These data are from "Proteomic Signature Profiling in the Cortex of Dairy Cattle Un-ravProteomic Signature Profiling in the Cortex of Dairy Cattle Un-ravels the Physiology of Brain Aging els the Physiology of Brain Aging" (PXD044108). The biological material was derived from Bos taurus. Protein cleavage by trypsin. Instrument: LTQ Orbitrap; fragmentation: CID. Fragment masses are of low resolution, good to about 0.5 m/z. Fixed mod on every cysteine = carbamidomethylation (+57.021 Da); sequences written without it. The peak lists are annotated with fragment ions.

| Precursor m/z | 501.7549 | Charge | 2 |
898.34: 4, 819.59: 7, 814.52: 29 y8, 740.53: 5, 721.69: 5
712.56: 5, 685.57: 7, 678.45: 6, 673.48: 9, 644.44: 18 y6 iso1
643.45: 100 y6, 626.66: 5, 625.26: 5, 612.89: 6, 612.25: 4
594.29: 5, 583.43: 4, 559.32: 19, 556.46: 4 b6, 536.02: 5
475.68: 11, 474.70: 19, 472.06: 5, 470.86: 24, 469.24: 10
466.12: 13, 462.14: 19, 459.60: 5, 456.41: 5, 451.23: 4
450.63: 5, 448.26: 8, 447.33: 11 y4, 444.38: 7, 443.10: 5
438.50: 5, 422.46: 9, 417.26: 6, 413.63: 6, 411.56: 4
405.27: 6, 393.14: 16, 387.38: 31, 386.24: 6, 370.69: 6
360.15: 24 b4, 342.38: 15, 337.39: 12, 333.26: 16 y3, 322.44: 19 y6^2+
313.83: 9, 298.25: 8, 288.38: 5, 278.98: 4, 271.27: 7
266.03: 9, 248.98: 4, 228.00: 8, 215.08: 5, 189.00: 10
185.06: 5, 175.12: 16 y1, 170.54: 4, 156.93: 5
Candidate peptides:
- TSGNPVNSAR: 0.99
Monoisotopic mass: 1001.4890 Da
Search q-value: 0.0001
Protein's organism: Bos taurus
Order taken from the database: T1-S2, G3-N4, P5-V6, S8-A9